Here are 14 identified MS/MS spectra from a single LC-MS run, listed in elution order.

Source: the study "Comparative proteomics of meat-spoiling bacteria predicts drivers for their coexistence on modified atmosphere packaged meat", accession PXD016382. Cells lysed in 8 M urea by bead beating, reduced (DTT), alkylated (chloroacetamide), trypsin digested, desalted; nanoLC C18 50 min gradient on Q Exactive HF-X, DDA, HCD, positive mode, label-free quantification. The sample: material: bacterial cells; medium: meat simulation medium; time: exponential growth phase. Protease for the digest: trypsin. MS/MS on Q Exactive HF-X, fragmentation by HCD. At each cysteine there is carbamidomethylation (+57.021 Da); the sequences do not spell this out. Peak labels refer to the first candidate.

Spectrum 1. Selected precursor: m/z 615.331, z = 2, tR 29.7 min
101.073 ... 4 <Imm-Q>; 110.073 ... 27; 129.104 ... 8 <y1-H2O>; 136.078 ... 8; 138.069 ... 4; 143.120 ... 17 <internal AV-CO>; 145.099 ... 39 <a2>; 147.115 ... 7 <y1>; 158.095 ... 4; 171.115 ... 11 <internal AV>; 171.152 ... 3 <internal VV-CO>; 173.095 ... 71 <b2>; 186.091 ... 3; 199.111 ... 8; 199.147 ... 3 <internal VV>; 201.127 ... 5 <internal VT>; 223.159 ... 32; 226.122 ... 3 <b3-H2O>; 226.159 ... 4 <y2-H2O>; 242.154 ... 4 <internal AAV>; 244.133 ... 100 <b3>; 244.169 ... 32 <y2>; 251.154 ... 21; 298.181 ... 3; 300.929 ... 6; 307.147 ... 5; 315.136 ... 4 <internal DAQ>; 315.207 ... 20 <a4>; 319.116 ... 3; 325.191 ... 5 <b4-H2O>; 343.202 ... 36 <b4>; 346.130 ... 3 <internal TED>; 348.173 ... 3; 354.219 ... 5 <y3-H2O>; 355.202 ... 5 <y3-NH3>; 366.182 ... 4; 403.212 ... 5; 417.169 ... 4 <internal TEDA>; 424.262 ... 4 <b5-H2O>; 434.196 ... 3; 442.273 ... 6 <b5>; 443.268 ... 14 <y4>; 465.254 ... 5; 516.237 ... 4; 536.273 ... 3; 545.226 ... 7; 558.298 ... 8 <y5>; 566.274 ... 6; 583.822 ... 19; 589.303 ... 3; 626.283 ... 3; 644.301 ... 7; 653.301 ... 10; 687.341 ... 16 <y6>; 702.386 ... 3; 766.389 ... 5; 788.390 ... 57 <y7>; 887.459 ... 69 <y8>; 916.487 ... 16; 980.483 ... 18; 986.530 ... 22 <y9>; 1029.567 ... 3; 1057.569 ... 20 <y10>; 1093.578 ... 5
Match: TAAVVTEDAQPK (99%)
Share of listed intensity explained: 70%

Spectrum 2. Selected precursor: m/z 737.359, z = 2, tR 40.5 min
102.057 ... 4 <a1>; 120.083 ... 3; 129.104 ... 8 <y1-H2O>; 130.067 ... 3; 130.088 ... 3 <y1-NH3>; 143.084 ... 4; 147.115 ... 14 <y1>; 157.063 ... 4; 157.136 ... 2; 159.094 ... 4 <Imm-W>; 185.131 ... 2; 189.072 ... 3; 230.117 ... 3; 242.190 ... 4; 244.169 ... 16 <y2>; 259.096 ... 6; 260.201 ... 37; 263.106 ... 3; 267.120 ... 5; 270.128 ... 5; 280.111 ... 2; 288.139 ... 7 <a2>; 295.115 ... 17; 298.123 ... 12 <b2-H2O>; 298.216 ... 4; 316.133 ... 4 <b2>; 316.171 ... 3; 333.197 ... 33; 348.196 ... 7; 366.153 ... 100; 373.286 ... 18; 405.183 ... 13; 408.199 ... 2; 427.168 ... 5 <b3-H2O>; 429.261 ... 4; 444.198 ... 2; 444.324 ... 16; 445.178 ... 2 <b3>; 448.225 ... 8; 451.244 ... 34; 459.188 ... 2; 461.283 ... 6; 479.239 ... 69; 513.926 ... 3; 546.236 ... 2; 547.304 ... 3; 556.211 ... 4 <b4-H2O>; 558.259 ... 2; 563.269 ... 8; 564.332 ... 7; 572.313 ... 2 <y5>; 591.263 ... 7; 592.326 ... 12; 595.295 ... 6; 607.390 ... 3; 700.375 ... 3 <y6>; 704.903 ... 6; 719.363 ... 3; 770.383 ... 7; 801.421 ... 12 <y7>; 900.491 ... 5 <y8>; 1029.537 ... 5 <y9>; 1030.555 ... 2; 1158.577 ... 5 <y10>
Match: EWEEVTQNDVPK (99%)
Share of listed intensity explained: 19%

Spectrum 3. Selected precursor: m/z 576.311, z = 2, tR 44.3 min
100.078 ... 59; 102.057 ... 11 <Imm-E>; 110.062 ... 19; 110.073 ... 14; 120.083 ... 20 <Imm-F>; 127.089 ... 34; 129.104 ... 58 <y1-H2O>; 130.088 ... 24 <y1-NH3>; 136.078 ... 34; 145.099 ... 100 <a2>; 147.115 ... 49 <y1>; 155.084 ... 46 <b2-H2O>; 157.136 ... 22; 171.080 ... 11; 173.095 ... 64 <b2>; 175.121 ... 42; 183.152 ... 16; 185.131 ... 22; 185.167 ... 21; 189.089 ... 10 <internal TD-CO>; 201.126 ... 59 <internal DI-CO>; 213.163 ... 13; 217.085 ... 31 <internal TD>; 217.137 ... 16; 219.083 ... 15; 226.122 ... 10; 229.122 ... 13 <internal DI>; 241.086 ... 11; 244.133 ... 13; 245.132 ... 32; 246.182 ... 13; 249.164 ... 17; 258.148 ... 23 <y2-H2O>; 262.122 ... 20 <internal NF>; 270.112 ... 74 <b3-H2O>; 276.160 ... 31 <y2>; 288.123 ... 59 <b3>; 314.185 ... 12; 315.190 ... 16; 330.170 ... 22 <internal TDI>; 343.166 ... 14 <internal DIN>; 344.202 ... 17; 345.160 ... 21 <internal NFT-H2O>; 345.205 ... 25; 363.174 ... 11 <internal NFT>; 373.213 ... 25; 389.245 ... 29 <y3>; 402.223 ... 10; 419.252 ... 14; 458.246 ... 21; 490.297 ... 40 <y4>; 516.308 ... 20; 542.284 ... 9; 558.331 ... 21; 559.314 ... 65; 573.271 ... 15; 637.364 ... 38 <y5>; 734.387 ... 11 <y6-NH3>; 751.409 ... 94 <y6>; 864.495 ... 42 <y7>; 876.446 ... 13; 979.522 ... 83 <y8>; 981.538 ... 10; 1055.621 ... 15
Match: ATDINFTIEK (99%)
Share of listed intensity explained: 60%

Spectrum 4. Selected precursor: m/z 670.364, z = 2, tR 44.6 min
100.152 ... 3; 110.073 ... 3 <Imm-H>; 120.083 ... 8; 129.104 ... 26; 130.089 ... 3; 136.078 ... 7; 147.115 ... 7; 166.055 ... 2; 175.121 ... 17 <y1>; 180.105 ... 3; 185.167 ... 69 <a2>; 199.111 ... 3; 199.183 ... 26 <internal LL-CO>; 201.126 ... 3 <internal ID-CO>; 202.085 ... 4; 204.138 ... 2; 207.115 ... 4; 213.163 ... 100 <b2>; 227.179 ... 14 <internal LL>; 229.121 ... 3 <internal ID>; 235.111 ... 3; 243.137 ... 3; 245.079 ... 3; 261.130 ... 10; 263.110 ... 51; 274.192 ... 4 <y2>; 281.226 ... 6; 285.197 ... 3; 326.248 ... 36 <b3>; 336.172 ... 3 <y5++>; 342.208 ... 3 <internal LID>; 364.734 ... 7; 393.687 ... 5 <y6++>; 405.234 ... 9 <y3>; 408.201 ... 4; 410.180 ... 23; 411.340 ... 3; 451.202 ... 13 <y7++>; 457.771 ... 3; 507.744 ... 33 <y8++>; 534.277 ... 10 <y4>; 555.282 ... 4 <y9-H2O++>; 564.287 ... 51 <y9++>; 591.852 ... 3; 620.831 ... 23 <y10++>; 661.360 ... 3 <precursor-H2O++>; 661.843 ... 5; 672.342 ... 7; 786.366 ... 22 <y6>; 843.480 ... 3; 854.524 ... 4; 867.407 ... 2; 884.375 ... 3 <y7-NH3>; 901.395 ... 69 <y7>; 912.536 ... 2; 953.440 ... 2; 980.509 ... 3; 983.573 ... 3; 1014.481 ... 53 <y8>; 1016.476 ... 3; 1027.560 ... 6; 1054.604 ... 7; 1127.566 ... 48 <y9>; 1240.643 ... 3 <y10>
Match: VLLIDDHEMVR (99%)
Share of listed intensity explained: 72%

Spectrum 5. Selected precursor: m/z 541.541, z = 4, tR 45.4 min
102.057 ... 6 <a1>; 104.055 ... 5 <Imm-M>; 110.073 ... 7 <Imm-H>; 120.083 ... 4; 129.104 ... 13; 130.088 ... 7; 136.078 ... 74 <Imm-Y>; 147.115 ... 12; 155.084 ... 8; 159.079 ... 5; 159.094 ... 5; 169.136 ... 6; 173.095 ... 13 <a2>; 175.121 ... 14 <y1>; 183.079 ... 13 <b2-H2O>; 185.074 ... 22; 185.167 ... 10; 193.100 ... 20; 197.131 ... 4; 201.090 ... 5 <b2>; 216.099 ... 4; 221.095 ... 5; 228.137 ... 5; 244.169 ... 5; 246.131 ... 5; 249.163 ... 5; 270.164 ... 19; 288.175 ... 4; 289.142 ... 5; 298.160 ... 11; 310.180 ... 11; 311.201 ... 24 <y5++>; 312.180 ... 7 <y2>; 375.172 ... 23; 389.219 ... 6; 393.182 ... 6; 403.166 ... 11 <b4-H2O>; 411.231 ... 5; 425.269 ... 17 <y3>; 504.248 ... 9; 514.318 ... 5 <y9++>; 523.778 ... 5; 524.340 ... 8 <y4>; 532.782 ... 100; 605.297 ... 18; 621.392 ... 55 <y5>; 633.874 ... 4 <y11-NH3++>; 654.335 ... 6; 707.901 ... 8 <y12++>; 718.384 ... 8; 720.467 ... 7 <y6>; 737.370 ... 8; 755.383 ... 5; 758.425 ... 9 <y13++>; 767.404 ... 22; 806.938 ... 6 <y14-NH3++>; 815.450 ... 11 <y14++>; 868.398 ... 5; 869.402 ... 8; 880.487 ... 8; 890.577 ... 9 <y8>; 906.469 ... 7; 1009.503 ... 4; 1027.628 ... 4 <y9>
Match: EAGYINTMQQHGLVPVIHR (99%)
Share of listed intensity explained: 42%
Likely co-fragmented peptide: YKEEVGSLLTDVDR, 3+, precursor 541.95. Ions: y3 389.219, y4 504.248, y5 605.297, y6 718.384, b8 906.469

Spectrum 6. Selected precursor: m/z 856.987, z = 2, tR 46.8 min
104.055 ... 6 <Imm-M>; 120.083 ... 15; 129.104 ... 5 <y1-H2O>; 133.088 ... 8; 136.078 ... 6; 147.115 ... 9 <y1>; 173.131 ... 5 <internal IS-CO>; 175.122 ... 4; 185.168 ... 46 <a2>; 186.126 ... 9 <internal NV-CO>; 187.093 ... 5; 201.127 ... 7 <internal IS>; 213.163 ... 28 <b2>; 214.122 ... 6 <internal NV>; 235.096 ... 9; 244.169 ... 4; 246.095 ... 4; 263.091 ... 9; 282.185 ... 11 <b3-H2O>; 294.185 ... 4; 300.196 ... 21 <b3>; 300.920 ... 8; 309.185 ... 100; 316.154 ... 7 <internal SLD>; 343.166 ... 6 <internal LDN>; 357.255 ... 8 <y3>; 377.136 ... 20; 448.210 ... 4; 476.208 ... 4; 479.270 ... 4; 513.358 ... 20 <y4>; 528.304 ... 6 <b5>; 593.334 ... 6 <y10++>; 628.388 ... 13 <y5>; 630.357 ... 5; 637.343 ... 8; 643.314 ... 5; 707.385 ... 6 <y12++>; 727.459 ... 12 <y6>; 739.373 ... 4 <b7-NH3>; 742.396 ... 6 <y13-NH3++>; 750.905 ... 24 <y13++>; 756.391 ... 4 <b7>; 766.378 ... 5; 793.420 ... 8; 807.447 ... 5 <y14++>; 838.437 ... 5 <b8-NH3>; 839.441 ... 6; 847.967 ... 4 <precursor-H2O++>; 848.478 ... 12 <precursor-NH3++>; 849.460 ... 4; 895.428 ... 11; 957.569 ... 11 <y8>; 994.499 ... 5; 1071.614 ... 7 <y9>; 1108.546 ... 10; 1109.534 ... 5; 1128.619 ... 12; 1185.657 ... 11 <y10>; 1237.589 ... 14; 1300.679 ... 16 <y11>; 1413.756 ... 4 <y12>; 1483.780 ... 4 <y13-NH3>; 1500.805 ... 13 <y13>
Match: VISLDNNVMVDRPLK (99%)
Share of listed intensity explained: 55%

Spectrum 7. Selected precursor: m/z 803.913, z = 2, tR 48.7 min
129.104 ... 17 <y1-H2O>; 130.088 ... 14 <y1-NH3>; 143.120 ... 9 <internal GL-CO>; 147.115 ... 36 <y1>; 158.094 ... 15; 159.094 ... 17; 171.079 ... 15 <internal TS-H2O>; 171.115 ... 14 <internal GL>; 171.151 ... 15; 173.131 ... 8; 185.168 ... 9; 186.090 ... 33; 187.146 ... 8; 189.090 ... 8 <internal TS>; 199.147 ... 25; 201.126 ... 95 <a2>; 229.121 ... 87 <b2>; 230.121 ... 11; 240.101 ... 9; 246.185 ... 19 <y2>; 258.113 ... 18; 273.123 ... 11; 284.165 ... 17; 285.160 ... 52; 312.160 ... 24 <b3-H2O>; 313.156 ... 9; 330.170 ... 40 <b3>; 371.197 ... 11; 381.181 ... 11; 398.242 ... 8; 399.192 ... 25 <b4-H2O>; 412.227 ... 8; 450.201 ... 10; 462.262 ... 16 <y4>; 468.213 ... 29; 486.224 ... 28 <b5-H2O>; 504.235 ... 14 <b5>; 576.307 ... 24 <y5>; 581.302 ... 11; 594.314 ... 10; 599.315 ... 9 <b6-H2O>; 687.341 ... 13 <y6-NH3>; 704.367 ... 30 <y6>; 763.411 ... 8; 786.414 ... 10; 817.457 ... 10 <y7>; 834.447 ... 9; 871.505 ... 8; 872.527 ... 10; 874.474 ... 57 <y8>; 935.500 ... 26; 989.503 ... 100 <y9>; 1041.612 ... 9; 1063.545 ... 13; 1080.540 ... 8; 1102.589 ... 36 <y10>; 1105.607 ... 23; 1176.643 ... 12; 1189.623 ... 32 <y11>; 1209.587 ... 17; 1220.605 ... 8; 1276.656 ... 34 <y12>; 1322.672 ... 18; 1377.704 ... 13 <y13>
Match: DLTSSIDGLQNSEVK isolated at M+1 (90%)
Share of listed intensity explained: 60%
Likely co-fragmented peptide: NAVIEQMNLHYFK, 2+, precursor 803.91. Ions: b2 186.090, b3 285.160, y4 594.314, y8 1080.540, y9 1209.587, y10 1322.672

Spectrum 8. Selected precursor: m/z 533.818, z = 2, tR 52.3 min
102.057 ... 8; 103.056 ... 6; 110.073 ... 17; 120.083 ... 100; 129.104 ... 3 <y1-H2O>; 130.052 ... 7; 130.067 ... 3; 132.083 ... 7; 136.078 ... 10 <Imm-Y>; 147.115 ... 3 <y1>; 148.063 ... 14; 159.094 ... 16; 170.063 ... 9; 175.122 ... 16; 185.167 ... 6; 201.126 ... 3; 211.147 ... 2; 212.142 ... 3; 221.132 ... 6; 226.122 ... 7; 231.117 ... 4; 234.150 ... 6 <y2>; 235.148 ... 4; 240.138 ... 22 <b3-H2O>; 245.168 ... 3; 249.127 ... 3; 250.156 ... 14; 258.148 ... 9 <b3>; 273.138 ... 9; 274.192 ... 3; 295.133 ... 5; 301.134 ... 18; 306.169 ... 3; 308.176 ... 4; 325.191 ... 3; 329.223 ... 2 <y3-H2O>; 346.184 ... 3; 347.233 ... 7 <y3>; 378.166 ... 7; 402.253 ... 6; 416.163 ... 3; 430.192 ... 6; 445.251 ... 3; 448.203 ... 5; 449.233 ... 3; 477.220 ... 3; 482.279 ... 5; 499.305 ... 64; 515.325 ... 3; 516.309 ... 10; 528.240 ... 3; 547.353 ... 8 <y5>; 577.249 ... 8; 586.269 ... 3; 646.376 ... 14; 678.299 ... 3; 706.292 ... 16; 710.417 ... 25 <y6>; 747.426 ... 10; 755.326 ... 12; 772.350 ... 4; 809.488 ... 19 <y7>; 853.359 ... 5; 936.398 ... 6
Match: GSIVYSILSK (99%)
Share of listed intensity explained: 19%

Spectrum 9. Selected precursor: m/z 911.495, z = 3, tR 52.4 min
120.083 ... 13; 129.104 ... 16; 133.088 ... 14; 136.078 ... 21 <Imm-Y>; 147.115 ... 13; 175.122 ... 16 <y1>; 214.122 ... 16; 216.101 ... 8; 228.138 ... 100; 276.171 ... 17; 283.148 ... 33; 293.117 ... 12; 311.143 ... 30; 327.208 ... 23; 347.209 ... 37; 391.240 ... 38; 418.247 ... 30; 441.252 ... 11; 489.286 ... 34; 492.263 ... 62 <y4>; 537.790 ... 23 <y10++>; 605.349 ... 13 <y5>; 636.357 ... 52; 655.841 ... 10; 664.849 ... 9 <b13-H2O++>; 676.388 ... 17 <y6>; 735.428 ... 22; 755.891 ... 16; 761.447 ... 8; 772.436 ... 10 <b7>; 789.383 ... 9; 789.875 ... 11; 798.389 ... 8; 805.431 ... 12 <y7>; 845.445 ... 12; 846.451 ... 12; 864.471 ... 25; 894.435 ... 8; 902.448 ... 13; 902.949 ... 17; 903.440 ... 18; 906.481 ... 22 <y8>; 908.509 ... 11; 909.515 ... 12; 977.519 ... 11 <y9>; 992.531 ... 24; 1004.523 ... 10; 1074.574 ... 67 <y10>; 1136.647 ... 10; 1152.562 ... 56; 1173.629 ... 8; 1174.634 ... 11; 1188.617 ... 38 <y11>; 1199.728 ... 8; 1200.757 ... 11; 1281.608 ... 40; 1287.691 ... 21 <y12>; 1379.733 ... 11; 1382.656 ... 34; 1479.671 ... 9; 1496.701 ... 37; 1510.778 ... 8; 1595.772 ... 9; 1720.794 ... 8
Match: TVKDTQVGDTITSVVNPATEALPGYR (90%)
Share of listed intensity explained: 25%
Likely co-fragmented peptide: INVNTECQEVFAAATR, 2+, precursor 911.95. Ions: b2 228.138, y2 276.171, b3 327.208, y3 347.209, y4 418.247, b4 441.252, y5 489.286, y6 636.357, y7 735.428, y8 864.471, y9 992.531, y10 1152.562, y11 1281.608, y12 1382.656, y13 1496.701, y14 1595.772

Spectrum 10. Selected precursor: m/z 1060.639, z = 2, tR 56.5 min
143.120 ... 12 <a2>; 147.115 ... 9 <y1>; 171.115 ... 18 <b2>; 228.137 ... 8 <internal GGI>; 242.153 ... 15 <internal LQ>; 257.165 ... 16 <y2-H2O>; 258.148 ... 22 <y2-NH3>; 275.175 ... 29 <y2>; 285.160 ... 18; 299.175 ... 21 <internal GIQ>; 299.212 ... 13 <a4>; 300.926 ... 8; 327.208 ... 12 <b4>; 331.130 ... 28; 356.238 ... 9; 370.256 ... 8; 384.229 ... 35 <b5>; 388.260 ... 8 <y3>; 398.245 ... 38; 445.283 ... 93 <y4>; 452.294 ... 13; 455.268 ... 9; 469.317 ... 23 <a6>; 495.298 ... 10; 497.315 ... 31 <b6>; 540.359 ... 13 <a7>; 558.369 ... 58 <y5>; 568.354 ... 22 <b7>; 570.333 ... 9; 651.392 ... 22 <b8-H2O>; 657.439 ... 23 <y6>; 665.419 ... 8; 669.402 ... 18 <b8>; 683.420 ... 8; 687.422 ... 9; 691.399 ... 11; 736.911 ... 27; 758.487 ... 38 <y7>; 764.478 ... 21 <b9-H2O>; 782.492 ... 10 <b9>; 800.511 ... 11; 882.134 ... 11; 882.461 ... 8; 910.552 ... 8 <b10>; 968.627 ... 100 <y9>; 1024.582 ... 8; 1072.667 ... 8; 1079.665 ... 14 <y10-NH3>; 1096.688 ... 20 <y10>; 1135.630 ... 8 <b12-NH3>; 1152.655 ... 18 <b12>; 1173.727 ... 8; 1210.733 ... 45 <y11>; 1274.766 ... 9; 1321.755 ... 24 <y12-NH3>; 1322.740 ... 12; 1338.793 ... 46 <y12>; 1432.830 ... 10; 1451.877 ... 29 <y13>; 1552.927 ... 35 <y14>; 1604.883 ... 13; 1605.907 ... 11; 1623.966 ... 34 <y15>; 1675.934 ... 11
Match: AVVGGIATLQNQPITVIGIQK (99%)
Share of listed intensity explained: 74%

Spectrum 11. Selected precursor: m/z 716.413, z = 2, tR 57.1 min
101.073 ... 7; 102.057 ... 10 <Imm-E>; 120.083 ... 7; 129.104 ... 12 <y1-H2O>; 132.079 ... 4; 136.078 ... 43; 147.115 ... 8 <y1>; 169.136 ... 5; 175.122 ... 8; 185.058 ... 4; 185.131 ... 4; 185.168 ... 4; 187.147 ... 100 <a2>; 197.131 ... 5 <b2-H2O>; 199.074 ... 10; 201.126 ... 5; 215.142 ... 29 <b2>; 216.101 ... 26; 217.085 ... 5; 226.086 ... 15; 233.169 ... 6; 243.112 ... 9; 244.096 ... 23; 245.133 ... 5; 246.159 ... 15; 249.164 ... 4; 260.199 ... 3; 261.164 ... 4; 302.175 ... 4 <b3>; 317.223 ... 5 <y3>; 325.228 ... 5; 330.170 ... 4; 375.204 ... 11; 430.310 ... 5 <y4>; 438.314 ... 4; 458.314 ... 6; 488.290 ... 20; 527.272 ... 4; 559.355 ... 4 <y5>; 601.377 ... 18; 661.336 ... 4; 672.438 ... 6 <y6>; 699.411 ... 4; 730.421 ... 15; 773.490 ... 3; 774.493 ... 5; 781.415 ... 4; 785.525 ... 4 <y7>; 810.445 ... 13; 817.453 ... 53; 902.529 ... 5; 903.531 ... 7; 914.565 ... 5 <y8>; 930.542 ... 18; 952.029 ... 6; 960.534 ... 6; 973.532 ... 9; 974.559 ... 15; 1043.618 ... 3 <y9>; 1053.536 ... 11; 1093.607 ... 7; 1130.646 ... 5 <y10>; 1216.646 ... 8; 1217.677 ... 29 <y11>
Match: TISSEEILEIAVK (99%)
Share of listed intensity explained: 33%

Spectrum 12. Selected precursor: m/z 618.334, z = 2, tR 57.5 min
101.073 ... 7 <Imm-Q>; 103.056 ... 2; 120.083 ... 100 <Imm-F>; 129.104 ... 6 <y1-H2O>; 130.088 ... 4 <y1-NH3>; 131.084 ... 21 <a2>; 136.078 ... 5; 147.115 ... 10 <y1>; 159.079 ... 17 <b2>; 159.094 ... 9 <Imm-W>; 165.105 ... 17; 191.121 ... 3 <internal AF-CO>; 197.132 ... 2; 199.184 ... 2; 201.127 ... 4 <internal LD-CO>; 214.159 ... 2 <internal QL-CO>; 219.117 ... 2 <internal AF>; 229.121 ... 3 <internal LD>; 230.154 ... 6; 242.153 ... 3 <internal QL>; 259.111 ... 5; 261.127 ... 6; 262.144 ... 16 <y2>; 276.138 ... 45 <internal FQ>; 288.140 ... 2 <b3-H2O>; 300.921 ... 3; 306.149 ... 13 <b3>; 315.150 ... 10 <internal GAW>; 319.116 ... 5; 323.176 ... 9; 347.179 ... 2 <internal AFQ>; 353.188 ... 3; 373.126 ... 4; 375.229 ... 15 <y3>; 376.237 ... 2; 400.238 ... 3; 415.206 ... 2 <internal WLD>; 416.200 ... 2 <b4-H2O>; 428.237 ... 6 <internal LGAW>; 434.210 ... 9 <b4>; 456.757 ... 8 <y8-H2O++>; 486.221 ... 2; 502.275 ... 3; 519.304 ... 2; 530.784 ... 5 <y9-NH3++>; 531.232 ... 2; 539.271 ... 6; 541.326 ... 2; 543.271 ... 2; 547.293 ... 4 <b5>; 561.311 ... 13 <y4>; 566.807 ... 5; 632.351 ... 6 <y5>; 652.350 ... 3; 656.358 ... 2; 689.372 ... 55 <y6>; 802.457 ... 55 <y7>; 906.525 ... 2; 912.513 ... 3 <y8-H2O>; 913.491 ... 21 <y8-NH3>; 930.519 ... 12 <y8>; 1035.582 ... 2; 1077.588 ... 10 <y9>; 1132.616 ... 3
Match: SAFQLGAWLDK (99%)
Share of listed intensity explained: 82%

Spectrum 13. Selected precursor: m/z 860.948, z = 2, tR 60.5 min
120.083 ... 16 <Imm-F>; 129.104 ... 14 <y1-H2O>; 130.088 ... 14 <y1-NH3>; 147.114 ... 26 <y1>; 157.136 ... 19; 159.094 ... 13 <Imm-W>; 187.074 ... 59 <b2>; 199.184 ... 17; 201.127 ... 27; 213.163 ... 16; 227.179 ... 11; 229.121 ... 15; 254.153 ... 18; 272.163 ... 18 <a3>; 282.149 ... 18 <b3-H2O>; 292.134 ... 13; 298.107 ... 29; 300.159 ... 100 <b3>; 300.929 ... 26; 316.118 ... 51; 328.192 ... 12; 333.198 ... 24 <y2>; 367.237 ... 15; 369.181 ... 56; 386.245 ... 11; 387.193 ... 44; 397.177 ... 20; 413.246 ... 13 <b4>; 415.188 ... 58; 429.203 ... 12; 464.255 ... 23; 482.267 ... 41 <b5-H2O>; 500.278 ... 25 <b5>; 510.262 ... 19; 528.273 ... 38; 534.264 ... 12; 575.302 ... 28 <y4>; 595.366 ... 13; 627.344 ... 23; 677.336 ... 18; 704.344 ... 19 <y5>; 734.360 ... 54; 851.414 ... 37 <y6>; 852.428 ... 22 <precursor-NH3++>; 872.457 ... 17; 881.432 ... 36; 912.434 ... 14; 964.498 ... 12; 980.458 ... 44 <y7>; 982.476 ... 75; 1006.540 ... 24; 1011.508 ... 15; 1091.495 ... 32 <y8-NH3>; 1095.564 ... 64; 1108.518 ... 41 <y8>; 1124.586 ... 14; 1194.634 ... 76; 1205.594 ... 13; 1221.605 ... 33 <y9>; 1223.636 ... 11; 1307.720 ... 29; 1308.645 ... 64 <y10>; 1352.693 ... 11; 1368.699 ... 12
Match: EGLLSLQEFENQWK (90%)
Share of listed intensity explained: 39%
Likely co-fragmented peptide: EADVIVLTFGGNDLMK, 2+, precursor 861.46. Ions: b3 316.118, b4 415.188, b5 528.273, b6 627.344, y6 677.336, y7 734.360, y8 881.432, y9 982.476, y10 1095.564, y11 1194.634, y12 1307.720

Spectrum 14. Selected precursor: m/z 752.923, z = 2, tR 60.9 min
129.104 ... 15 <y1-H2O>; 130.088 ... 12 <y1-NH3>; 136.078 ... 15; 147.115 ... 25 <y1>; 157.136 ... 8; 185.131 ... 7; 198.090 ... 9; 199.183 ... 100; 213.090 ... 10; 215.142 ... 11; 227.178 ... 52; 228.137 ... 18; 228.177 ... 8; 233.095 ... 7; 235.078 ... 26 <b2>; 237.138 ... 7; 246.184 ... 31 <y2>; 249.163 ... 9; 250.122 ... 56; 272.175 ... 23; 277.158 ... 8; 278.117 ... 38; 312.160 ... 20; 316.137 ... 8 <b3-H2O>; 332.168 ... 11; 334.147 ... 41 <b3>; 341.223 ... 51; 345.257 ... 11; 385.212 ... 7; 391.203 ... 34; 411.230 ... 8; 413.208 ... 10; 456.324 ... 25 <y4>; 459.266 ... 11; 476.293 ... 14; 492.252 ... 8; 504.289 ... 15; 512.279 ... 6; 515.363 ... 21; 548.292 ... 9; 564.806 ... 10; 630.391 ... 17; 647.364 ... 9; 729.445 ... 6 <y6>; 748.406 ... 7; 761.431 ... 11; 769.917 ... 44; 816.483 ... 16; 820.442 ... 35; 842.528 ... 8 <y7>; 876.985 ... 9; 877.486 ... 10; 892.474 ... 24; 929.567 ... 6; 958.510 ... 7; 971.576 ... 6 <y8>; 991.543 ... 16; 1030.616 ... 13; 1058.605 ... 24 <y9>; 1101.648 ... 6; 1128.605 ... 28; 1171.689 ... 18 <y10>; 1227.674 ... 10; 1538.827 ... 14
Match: M[Oxidation]SVLSELCLPLVK (99%)
Share of listed intensity explained: 21%
Likely co-fragmented peptide: AIM[Oxidation]AATLGNLFIPR, 2+, precursor 752.43. Ions: b2 185.131, y2 272.175, b3 332.168, y7 816.483, y8 929.567, y9 1030.616